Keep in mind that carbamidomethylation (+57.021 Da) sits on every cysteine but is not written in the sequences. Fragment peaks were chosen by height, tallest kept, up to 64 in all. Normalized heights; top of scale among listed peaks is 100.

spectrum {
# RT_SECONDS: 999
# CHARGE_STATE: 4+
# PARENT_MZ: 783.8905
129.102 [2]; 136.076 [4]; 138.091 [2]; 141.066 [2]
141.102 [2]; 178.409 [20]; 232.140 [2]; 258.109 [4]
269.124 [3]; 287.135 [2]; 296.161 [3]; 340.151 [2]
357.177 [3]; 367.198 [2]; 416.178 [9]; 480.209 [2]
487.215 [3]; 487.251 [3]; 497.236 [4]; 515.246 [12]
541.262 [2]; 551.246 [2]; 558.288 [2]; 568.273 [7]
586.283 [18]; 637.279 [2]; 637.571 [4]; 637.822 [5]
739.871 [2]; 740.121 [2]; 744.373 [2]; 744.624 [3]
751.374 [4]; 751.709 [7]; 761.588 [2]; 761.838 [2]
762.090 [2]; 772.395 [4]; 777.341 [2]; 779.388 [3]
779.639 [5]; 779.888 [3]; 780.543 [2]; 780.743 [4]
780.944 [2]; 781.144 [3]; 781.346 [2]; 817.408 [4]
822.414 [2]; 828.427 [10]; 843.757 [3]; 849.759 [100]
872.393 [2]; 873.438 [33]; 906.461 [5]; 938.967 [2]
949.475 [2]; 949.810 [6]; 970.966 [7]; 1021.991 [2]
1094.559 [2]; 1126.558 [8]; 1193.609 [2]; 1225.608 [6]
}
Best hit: GTQEVAPPTPLTPTSHTANTSPRPVSGM(ox)ER
Assignment confidence: low, 60%
Alternatives: something else (low, 40%)
Marked peaks:
| m/z | ion |
|---|---|
| 141.066 | b2-H2O |
| 258.109 | int. QE |
| 269.124 | b3-H2O |
| 287.135 | b3 |
| 296.161 | int. PPT |
| 357.177 | int. QEV |
| 367.198 | int. APPT |
| 416.178 | b4 |
| 487.251 | a5 |
| 497.236 | b5-H2O |
| 515.246 | b5 |
| 558.288 | a6 |
| 568.273 | b6-H2O |
| 586.283 | b6 |
| 744.373 | y28^4+ |
| 744.624 | y28^4+ isotope |
| 751.374 | y21^3+ |
| 751.709 | y21^3+ isotope |
| 779.388 | p-H2O^4+ |
| 779.639 | p-NH3^4+ |
| 779.888 | p-NH3^4+ isotope |
| 817.408 | y23^3+ |
| 849.759 | y24^3+ |
| 873.438 | y25^3+ |
| 906.461 | y26^3+ |
| 938.967 | y18-CH4SO^2+ |
| 949.475 | y27^3+ |
| 949.810 | y27^3+ isotope |
| 970.966 | y18^2+ |
| 1094.559 | y21-CH4SO^2+ |
| 1126.558 | y21^2+ |
| 1193.609 | y23-CH4SO^2+ |
| 1225.608 | y23^2+ |

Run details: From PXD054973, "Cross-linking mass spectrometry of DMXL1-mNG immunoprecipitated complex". The sample was obtained from Homo sapiens. Conditions of this sample: strain: U2OS; material: cells; genotype: DMXL1-mNeonGreen tagged; extract: anti-mNeonGreen immunoprecipitate, DSSO cross-linked peptides. For digestion, trypsin was used. Instrument: Orbitrap Fusion Lumos (fragmentation by HCD).